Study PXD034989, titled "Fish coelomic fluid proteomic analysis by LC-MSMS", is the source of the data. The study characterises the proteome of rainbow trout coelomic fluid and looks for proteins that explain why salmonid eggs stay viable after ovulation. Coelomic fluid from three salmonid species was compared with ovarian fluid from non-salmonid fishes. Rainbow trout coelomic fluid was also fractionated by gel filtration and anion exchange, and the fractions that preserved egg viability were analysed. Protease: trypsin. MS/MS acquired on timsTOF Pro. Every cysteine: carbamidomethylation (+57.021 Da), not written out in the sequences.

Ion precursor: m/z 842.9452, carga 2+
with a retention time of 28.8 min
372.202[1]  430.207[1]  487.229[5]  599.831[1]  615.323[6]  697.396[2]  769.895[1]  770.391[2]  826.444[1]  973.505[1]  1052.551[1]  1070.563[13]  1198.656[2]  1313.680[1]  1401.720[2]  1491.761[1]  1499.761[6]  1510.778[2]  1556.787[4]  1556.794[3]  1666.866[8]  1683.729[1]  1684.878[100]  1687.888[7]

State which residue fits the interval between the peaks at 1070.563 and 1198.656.
Taking the difference yields 128.093, in agreement with lysine (K), residue mass 128.095.

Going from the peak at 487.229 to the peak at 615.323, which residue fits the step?
The gap comes to 128.094. The residue that fits is lysine (K), residue mass 128.095.

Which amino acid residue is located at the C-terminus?
Lysine, i.e. K.

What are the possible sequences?
GKWDKPFEAQLTHK - 0.99

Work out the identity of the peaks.
372.202 = b3, 430.207 = int(KWD), 487.229 = b4, 599.831 = y10++, 615.323 = b5, 697.396 = y6, 769.895 = b13++, 770.391 = b13++ isotope, 826.444 = y7, 973.505 = y8, 1052.551 = y9-H2O, 1070.563 = y9, 1198.656 = y10, 1313.680 = y11, 1401.720 = b12, 1499.761 = y12, 1684.878 = prec

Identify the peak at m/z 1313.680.
m/z 1313.680, ion y11, the last 11 residues (DKPFEAQLTHK), charge 1+.

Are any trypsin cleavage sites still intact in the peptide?
Missed cleavage count: 1; located after K2.